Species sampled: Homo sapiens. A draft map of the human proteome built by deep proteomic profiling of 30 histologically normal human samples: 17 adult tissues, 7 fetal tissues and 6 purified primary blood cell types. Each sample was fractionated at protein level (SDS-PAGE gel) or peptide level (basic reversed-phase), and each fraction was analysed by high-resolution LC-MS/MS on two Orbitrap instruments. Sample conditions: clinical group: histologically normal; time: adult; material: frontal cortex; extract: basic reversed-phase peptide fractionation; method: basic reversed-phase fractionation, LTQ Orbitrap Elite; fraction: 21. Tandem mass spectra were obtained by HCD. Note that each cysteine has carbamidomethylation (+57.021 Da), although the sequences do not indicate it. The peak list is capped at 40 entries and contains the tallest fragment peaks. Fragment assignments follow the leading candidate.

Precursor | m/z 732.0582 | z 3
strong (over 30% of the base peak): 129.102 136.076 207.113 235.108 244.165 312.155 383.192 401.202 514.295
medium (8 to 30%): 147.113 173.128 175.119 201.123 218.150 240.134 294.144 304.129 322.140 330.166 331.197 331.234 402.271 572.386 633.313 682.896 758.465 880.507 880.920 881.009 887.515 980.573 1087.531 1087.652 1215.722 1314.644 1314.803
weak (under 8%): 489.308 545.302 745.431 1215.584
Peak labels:
m/z 147.113: y1
m/z 244.165: y2
m/z 331.197: y3
m/z 235.108: b2
m/z 322.140: b3
m/z 129.102: y1-H2O
m/z 304.129: b3-H2O
m/z 207.113: a2
m/z 294.144: a3
m/z 312.155: int. SLE-H2O
m/z 330.166: int. SLE
m/z 136.076: immonium Y
Candidate: YASLTSEKVQSLEGEKLSPK (highly likely)
PTMs: none | Share of listed intensity explained: 46% | From protein: Microtubule-associated protein 1B (MAP1B, P46821) | Neutral mass: 2193.153 Da | Order not shown by the fragments: Y1-A2, L4-L17